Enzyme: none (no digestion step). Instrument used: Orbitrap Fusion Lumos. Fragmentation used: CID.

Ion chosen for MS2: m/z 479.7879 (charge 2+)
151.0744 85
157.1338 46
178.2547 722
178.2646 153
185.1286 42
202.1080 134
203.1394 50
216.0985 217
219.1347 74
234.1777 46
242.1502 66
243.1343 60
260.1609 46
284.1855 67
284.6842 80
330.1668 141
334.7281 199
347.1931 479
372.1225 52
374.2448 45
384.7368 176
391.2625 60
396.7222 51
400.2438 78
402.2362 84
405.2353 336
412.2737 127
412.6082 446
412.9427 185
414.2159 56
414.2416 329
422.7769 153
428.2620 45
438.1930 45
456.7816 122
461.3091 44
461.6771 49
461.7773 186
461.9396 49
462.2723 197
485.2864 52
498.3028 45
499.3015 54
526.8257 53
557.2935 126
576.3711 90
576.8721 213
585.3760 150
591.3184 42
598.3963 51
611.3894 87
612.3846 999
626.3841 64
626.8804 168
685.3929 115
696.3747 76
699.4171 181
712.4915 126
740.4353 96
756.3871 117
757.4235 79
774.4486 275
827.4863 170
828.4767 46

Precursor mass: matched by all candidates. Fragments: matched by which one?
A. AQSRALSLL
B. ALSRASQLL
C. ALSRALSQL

It's C: ALSRALSQL. Ion types: b and y; matched: 2 for A, 6 for B and 9 for C.

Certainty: secure
Matched peaks: {"y2": 260.1609, "y3": 347.1931, "y7": 774.4486, "b2": 185.1286, "b4": 428.2620, "b5": 499.3015, "b6": 612.3846, "b7": 699.4171, "b8 2+": 414.2416, "y2-H2O": 242.1502, "y2-NH3": 243.1343, "y3-NH3": 330.1668, "y7-NH3": 757.4235, "b8-H2O 2+": 405.2353, "a2": 157.1338}